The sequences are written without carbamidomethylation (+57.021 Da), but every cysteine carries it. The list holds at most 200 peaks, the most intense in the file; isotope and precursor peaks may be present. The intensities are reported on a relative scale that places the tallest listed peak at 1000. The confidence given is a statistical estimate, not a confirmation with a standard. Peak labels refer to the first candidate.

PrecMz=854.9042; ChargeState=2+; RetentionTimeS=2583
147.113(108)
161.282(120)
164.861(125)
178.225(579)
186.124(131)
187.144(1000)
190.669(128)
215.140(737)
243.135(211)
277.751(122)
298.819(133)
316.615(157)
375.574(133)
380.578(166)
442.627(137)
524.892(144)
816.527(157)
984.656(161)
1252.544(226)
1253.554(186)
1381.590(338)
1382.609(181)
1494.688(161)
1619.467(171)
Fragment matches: a(2) at 187.14 | b(2) at 215.14 | y(11) at 1381.59 | y(10) at 1252.54 | IE internal at 243.14 | y(10) M+1 at 1253.55 | y(12) at 1494.69 | y(1) at 147.11
Proposed sequence: TIIENENYNDNIEK
Estimated confidence: fairly confident, 90%
Modifications: none | Theoretical neutral mass: 1707.7952 Da | Mass error: -0.8 ppm | Intensity explained: 52% | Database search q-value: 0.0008 | Protein: Myosin K, putative (PBANKA_0908500, A0A509AJF0) | Protein positions: 699-712 | Species: Plasmodium berghei | Observed mass: 1707.794 Da

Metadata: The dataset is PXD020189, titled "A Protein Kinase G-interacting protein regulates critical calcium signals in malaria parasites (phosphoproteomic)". Material from Plasmodium berghei ANKA was analysed. The sample: strain: ANKA. enzyme=trypsin. MS instrument: Orbitrap Fusion Lumos.